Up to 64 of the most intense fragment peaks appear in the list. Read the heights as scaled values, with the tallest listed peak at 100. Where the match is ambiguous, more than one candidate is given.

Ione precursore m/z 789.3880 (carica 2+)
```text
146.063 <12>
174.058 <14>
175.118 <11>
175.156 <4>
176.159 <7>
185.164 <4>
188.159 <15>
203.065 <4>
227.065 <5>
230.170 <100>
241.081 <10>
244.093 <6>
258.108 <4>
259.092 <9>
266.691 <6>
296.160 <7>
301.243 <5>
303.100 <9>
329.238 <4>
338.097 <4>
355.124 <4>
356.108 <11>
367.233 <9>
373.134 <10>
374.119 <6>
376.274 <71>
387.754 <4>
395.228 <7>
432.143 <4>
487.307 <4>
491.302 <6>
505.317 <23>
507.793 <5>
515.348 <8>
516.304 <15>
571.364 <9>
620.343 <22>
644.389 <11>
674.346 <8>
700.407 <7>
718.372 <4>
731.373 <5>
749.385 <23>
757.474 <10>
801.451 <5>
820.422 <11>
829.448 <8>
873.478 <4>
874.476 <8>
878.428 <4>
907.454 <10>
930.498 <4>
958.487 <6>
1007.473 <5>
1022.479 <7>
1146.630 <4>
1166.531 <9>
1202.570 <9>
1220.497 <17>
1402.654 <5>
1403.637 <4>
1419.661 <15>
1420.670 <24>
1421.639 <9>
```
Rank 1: (+42.01)-MEEDQELERK(+229.16)
Estimated confidence: high
Formula: C62[13C]4H109N16[15N]O25S
Error: +0.6 ppm
Intensity explained: 42%
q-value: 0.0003
Protein's organism: Homo sapiens
Order taken from the database: Q5-R9
Labelled peaks: 230.170 [tag ion] | 376.274 [y1] | 516.304 [y6++] | 174.058 [b1] | 146.063 [a1] | 644.389 [y3-NH3] | 356.108 [EED-H2O internal] | 757.474 [y4-NH3] | 373.134 [EDQ internal] | 303.100 [b2] | 515.348 [y2-NH3] | 374.119 [EED internal] | 507.793 [y6-NH3++] | 355.124 [EDQ-H2O internal] | 432.143 [b3] | 1146.630 [y7]

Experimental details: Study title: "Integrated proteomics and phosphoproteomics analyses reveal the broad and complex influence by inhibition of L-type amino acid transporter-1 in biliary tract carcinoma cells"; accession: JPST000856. Sample from Homo sapiens. Experimental condition: strain: KKU-213; material: biliary tract cancer cells; extract: whole proteome. The digestion used trypsin. MS instrument: Q Exactive.